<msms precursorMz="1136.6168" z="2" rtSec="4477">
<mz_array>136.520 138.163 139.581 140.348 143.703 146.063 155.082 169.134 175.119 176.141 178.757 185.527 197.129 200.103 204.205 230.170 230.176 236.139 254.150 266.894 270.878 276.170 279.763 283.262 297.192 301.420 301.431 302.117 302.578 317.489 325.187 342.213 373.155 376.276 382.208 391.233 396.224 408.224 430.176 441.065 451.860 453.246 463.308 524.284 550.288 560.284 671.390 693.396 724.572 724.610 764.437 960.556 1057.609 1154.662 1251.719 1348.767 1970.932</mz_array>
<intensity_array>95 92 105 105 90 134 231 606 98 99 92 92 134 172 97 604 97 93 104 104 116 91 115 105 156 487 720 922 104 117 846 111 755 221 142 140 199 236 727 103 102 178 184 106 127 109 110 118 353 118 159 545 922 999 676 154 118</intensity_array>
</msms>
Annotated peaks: [(376.28, "y1"), (463.31, "y2"), (693.40, "y4"), (764.44, "y5"), (960.56, "y7"), (1057.61, "y8"), (1154.66, "y9"), (1251.72, "y10"), (1348.77, "y11"), (302.12, "b2"), (373.16, "b3"), (430.18, "b4"), (146.06, "a1"), (155.08, "int GP"), (169.13, "int PV-CO"), (197.13, "int PV"), (200.10, "int QA"), (254.15, "int GPV"), (325.19, "int PVQ"), (382.21, "int GPVQ"), (391.23, "int VPPP"), (396.22, "int PVQA"), (230.17, "whole tag")]
Suggested sequence: [Acetyl]-MQAGPVQAVPPPPPVATESK[TMT6plex]
Confidence: 99%
Modified residues: acetylation on the N-terminus and a TMT 6/10/11-plex tag on K20 | Theoretical neutral mass: 2271.2136 Da | Mass error: +2.4 ppm | Intensity explained: 66% | Observed mass: 2271.219 Da | Residues whose order the peaks leave open: M1-Q2, P5-V9, P14-V15, T17-E18

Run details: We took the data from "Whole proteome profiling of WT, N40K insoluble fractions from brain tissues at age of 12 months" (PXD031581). Sampled organism(s): Mus musculus. The proteins had been digested by trypsin. Instrument used: Q Exactive HF. Fragmentation used: HCD.